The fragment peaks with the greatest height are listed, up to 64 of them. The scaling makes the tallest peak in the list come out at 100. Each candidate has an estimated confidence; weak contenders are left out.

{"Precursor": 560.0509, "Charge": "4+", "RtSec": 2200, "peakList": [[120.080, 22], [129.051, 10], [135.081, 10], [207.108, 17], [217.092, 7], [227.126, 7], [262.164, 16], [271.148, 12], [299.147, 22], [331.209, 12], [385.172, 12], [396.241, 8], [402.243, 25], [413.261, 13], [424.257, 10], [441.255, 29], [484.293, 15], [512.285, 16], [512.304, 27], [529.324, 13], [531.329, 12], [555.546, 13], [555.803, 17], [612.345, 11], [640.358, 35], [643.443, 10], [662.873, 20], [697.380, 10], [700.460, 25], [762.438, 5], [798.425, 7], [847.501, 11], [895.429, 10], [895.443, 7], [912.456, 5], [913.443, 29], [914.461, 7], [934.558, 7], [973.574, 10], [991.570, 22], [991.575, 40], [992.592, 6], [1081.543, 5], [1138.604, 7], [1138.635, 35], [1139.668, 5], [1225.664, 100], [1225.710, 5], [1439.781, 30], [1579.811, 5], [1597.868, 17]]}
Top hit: NRGLAQGTDVSFGSFGLKAVGR (confident, 99%)
Chemical formula: C97H157N31O30 | Precursor error: +1.4 ppm | Intensity explained: 63% | Bonds covered: 15 of 21 | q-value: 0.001 | Precursor neutral mass: 2236.174 Da
Peaks accounted for: imm(F) at 120.080, b2 at 271.148, y3 at 331.209, y4 at 402.243, a4 at 413.261, y8 2+ at 424.257, b4 at 441.255, b5 at 512.285, parent-H2O 4+ at 555.546, parent-NH3 4+ at 555.803, b6 at 640.358, y13 2+ at 662.873, b7 at 697.380, y7 at 700.460, b8 at 798.425, y8 at 847.501, b9-H2O at 895.443, b9 at 913.443, y9 at 934.558, y10-H2O at 973.574, y10 at 991.570, b11-H2O at 1081.543, y11 at 1138.635, y12 at 1225.664, y14 at 1439.781, y16-H2O at 1579.811

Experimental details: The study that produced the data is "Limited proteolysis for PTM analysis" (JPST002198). Digest: trypsin. The spectra were recorded on TripleTOF 5600.